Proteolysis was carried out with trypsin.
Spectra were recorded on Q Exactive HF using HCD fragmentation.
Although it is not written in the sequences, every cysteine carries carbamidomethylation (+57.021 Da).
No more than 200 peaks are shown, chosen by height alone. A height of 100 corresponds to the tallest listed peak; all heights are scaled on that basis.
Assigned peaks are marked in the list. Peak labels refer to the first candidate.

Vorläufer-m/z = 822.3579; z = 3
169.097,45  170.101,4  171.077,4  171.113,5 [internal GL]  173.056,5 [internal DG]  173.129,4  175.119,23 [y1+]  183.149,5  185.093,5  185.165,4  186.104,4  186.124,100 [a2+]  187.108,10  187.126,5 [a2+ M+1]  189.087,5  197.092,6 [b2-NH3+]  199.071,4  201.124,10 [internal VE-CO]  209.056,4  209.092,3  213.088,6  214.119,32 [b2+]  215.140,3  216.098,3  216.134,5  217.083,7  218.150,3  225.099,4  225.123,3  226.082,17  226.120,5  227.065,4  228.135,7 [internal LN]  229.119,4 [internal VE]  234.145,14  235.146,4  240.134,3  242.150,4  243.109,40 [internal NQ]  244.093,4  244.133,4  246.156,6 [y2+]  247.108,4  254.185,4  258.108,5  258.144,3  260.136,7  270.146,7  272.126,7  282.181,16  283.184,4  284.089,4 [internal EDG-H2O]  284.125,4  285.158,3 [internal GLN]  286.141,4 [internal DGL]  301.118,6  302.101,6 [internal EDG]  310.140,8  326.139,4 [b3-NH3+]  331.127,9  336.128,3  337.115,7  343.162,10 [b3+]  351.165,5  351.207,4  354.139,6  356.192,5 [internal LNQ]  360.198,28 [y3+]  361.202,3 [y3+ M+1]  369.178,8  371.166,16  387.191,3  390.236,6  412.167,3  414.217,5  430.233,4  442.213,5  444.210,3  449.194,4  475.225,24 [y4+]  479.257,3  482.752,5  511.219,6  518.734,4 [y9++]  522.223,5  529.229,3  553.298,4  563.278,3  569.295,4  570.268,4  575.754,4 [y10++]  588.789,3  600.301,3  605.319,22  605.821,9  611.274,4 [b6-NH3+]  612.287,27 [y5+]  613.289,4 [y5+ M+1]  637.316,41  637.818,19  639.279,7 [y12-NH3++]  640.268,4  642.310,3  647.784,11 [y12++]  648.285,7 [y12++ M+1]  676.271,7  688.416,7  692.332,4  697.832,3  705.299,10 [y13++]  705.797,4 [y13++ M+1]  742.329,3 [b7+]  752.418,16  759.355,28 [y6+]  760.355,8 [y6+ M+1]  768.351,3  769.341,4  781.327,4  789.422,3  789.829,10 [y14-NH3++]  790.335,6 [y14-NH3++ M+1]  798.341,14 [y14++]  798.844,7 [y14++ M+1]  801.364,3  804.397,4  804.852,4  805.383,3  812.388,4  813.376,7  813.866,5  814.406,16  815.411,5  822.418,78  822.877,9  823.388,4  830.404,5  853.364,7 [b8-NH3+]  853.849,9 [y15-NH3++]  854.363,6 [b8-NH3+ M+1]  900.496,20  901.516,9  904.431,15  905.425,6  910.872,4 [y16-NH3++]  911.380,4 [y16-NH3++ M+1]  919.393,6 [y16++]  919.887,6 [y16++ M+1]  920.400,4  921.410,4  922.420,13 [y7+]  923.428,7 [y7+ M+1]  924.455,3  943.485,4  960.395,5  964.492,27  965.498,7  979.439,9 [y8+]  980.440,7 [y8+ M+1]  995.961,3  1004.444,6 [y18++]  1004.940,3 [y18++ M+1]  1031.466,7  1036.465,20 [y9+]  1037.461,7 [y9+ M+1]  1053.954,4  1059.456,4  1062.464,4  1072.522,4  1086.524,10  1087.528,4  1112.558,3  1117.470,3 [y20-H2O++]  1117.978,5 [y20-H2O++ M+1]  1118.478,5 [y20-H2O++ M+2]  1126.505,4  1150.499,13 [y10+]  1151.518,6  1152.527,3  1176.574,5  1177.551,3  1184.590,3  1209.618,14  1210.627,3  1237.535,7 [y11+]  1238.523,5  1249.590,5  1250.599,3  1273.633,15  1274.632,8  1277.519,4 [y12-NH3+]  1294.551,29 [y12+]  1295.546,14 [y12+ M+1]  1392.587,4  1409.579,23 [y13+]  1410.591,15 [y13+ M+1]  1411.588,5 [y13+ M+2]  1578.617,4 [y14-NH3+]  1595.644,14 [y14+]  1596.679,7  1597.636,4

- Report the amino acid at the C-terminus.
  Arginine, i.e. R.

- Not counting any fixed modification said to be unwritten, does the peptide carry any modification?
  None.

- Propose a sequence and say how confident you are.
  NVEDGLNQWDGSNGGYFHDNAR
Estimated confidence: 0.99

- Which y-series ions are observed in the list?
  y1, y2, y3, y4, y5, y6, y7, y8, y9, y10, y11, y12, y13, y14, y16 and y18.

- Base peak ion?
  It is a2+ at m/z 186.124: the first 2 residues (NV), charge 1+, minus CO.

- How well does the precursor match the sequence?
  Calculated m/z 822.3549 implies an error of +3.7 ppm.